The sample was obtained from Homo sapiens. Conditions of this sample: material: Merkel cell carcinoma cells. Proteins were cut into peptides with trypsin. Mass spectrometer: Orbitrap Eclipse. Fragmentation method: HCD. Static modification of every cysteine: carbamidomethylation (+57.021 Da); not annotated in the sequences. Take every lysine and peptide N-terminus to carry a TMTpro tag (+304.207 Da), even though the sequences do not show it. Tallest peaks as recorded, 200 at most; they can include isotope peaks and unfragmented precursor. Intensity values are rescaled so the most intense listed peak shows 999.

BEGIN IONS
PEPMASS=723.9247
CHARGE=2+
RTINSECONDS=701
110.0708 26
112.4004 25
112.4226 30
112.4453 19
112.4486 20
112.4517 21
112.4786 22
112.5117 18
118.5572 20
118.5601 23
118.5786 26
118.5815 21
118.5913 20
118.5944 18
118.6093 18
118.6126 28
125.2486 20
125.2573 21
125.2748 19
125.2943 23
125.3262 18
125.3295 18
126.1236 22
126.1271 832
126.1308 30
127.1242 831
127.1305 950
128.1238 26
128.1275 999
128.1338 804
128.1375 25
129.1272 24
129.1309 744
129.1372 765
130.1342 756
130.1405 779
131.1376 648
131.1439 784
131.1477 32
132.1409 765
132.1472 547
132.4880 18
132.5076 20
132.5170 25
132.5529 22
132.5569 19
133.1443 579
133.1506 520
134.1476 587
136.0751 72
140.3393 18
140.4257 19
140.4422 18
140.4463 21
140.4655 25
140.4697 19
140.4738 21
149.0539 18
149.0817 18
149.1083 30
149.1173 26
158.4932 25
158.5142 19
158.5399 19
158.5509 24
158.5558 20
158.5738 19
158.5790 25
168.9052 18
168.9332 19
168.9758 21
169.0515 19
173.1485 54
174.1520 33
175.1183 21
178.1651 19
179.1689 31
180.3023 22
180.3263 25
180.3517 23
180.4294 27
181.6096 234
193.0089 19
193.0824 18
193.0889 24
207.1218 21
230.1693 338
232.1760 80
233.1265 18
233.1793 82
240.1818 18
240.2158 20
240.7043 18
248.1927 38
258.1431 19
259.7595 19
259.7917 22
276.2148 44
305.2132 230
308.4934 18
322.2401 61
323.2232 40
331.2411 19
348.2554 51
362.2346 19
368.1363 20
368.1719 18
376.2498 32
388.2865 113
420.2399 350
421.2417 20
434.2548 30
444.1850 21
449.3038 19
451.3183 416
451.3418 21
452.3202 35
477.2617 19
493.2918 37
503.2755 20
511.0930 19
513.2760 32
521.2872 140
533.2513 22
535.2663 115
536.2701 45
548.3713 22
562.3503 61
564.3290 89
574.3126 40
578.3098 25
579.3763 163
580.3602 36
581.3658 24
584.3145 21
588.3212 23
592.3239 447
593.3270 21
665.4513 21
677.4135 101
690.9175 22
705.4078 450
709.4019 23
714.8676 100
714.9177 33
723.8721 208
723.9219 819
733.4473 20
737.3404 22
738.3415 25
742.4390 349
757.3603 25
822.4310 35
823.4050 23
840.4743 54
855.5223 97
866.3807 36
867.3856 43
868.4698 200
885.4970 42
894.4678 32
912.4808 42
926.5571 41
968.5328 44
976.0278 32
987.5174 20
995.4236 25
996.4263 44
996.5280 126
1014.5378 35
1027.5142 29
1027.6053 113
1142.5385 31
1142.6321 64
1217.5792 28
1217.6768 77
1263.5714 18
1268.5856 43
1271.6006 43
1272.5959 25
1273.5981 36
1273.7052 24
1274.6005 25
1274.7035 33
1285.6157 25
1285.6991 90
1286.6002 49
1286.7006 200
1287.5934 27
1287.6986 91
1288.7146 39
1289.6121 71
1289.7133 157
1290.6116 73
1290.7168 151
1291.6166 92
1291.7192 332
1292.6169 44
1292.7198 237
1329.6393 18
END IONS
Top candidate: DTAIYQK (99%)
Modifications: only the fixed ones
Elemental formula: C53[13C]14H109N11[15N]4O19
Calculated mass: 1445.8375 Da
Error: -1.8 ppm
Explained intensity: 73%
Bond coverage: 6 of 6
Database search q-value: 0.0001
Protein: Microtubule-associated protein 1A (MAP1A, P78559)
Location: 1384-1390
Neutral mass: 1445.835 Da
Assignments: 126.1236 [reporter ion], 126.1271 [reporter ion], 126.1308 [reporter ion], 127.1242 [reporter ion], 127.1305 [reporter ion], 128.1238 [reporter ion], 128.1275 [reporter ion], 128.1338 [reporter ion], 128.1375 [reporter ion], 129.1272 [reporter ion], 129.1309 [reporter ion], 129.1372 [reporter ion], 130.1342 [reporter ion], 130.1405 [reporter ion], 131.1376 [reporter ion], 131.1439 [reporter ion], 131.1477 [reporter ion], 132.1409 [reporter ion], 132.1472 [reporter ion], 133.1443 [reporter ion], 133.1506 [reporter ion], 134.1476 [reporter ion], 136.0751 [Y immonium], 305.2132 [cleaved tag], 420.2399 [b1], 421.2417 [b1 13C], 451.3183 [y1], 452.3202 [y1 13C], 493.2918 [a2], 503.2755 [b2-H2O], 521.2872 [b2], 562.3503 [y2-NH3], 564.3290 [a3], 574.3126 [b3-H2O], 579.3763 [y2], 592.3239 [b3], 593.3270 [b3 13C], 677.4135 [a4], 705.4078 [b4], 714.9177 [prec-H2O^2+], 723.9219 [prec^2+], 742.4390 [y3], 840.4743 [a5], 855.5223 [y4], 868.4698 [b5], 926.5571 [y5], 968.5328 [a6], 996.5280 [b6], 1027.6053 [y6]